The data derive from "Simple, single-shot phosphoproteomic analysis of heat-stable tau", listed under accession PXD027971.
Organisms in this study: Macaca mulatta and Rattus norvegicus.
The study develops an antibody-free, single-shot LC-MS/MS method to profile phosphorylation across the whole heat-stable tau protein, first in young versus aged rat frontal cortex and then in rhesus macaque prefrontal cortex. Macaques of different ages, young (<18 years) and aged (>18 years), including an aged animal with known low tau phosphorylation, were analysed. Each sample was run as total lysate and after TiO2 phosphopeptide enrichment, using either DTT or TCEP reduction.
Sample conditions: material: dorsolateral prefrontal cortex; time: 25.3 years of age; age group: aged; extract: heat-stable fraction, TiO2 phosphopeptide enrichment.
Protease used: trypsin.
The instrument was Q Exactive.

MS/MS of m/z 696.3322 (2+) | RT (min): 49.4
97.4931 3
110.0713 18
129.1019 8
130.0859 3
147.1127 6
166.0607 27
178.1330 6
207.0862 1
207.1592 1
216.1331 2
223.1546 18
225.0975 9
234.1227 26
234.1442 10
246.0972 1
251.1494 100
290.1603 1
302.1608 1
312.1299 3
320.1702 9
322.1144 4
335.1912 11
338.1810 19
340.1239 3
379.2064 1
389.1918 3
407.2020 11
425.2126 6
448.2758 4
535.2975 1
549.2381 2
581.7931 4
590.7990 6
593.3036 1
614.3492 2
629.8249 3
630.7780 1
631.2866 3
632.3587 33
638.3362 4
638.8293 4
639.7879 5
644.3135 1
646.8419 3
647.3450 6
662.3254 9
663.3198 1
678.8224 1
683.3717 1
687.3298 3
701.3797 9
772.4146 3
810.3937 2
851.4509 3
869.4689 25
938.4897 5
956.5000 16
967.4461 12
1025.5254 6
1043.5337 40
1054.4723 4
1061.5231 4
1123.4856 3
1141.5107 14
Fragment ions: Imm-H at 110.0713; y1-H2O at 129.1019; y1-NH3 at 130.0859; y1 at 147.1127; HS-H2O internal at 207.0862; y2-H2O at 216.1331; a2 at 223.1546; HS internal at 225.0975; y2 at 234.1442; b2 at 251.1494; HSS internal at 312.1299; b3-H2O at 320.1702; y3 at 335.1912; b3 at 338.1810; b4-H2O at 407.2020; b4 at 425.2126; y4 at 448.2758; y12-H3PO4++ at 590.7990; b6 at 593.3036; y6-H2O at 614.3492; y12-H2O++ at 630.7780; y6 at 632.3587; y12++ at 639.7879; precursor-H3PO4++ at 647.3450; b7-H3PO4 at 662.3254; precursor-H2O++ at 687.3298; y7-H3PO4 at 701.3797; y8-H3PO4 at 772.4146; y9-H3PO4 at 869.4689; y10-H3PO4 at 956.5000; y9 at 967.4461; y11-H3PO4 at 1043.5337; y10 at 1054.4723; y11 at 1141.5107
Top candidate: LHSSPAS(ph)PSLTSK - firm
Modifications: phosphorylation on S7 | Molecular formula: C56H95N16O23P | Share of listed intensity explained: 76% | Bond coverage: 10 of 12 | Residues whose order the peaks leave open: P5-A6, P8-S9